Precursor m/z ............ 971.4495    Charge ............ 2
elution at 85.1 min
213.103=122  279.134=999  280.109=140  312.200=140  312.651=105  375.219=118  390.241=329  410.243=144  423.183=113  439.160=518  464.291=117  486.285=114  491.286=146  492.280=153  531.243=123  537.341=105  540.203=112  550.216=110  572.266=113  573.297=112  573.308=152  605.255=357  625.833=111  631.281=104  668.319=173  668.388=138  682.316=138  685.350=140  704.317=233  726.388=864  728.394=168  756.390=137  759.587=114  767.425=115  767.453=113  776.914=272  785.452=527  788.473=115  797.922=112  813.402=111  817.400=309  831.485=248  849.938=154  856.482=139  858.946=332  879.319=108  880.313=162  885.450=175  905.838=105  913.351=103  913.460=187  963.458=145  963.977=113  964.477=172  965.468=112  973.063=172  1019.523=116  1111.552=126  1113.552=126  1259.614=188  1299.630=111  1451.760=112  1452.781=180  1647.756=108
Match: TFPNLLVAC[+57.0215]DVC[+57.0215]LC[+57.0215]PY
Chance of being right: 80%
Lower-ranked matches: anything else (prob. 20%)
Peak identities:
y2: 279.134
y3: 439.160
b5: 573.308
b6-18: 668.388
b7-18: 767.453
b7: 785.452
b8: 856.482
b10-18: 1113.552

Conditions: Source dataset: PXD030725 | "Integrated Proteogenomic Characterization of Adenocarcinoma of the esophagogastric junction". The origin of the sample is Homo sapiens. Proteomic and phosphoproteomic profiling of esophagogastric junction adenocarcinoma tumors and paired normal adjacent tissues from patients. The design supports tumor versus normal adjacent tissue comparisons and comparison of proteomic subtypes among tumors. The sample: material: esophagogastric junction tissue. Digestion protease: trypsin. Analysis was carried out on autoflex.